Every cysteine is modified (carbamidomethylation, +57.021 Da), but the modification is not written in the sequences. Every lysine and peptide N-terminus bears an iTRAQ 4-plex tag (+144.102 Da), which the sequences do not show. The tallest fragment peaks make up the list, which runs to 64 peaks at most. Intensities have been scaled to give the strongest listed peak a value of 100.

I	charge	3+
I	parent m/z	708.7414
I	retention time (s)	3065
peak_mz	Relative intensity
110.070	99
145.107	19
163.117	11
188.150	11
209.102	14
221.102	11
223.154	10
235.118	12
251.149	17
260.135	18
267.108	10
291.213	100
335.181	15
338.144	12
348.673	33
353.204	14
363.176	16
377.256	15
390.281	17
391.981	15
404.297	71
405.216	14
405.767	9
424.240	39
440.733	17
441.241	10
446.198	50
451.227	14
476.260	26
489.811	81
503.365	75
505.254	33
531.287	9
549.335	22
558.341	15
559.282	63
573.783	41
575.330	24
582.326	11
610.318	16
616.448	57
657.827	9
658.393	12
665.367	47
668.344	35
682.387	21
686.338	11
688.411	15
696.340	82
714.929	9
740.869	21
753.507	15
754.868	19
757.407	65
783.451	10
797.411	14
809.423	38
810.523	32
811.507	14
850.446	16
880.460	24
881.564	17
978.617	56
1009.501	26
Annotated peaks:
mz,ion
291.213,y1
110.070,imm. H
696.340,b5
489.811,y8^2
503.365,y3
404.297,y2
559.282,b4
616.448,y4
978.617,y8
446.198,b3
573.783,b9^2
809.423,b6
668.344,a5
348.673,b5^2
505.254,b8^2
810.523,y6
476.260,internal PAGHL
1009.501,b8
880.460,b7
575.330,internal PAGHLV
754.868,b13^2
145.107,whole tag
260.135,b1
881.564,y7
251.149,internal LH
440.733,b7^2
363.176,internal HPAG
377.256,y5^2
753.507,y5
558.341,y9^2
451.227,internal HIAE
405.216,b6^2
338.144,internal AEH
235.118,internal HP
686.338,b12^2
783.451,y13^2
223.154,internal LH-CO
267.108,internal EH
441.241,b7^2+i
405.767,y6^2
657.827,b11^2
531.287,a4
Rank 1: DGELHIAEHPAGHLVLK (high, 90%)
PTMs: only the fixed ones | Precursor error: +13.8 ppm | Backbone bonds with an ion: 15 of 16 | Protein match: Pumilio homolog 3 (PUM3, Q15397) | Precursor neutral mass: 2123.202 Da | Residues the ladder does not order: G2-E3
Probably mixed in: AHAWPSPYKDYEVK (3+), giving b2 353.204, y2 390.281, b3 424.240, b4 610.318, y4 682.387, y5 797.411

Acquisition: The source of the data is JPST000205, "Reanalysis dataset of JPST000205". Organism: Homo sapiens. Experimental condition: strain: HCT116; material: cells; health: colorectal cancer; itraq mix: metastatic clone (116, 117) vs non-metastatic parent clone (114, 115). Digestion was done with trypsin. The mass spectrometer was LTQ Orbitrap Velos.